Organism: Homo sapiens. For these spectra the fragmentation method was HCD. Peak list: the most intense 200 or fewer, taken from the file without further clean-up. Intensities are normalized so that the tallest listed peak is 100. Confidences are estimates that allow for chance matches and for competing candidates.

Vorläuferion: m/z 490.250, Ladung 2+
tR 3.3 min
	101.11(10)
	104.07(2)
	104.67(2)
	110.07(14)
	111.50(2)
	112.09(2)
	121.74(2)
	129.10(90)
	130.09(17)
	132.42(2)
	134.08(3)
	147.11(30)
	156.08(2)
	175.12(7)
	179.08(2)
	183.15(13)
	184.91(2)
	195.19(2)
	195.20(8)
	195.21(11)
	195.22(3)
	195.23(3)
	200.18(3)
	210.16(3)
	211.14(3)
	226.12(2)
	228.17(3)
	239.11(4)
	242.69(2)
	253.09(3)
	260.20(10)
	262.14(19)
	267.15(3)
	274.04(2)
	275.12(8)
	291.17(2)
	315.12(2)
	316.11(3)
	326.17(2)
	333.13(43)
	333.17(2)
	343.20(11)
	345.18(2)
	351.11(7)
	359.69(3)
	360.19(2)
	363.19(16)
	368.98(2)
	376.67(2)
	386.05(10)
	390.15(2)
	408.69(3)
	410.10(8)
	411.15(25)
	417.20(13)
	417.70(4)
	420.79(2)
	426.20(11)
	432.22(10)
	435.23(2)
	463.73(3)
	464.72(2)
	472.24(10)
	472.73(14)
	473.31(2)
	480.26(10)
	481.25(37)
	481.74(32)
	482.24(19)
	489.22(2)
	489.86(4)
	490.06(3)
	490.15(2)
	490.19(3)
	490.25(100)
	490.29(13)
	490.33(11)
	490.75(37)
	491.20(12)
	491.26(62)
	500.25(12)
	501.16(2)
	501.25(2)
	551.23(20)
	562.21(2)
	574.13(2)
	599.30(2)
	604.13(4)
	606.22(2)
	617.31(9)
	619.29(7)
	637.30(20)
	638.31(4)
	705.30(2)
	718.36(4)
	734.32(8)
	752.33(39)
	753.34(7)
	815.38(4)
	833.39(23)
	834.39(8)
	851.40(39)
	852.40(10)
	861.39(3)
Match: KVDHHTDK
Probability: 0.99
Close rivals: nothing close
Molecular formula: C41H66N14O14; Calculated monoisotopic mass: 978.4883 Da; Protein's organism: Homo sapiens; Measured neutral mass: 978.485 Da; Order not shown by the fragments: none
Fragment ions:
101.11  a1
110.07  immonium H
129.10  y1-18
130.09  y1-17
147.11  y1
200.18  a2
210.16  b2-18
211.14  b2-17
228.17  b2
239.11  internal HT
253.09  internal DH
262.14  y2
275.12  internal HH
326.17  b3-17
343.20  b3
345.18  y3-18
359.69  b6(2+)
360.19  b6(2+) isotope
363.19  y3
376.67  y6(2+)
390.15  internal DHH
408.69  b7-17(2+)
417.20  b7(2+)
417.70  b7(2+) isotope
426.20  y7(2+)
480.26  b4
481.25  precursor-18(2+)
481.74  precursor-17(2+)
482.24  y4-18
489.22  internal VDHH
490.25  precursor(2+)
490.75  precursor(2+) isotope
491.20  internal DHHT
500.25  y4
501.25  y4 isotope
617.31  b5
619.29  y5-18
637.30  y5
638.31  y5 isotope
718.36  b6
734.32  y6-18
752.33  y6
753.34  y6 isotope
815.38  b7-18
833.39  b7
834.39  b7 isotope
851.40  y7
852.40  y7 isotope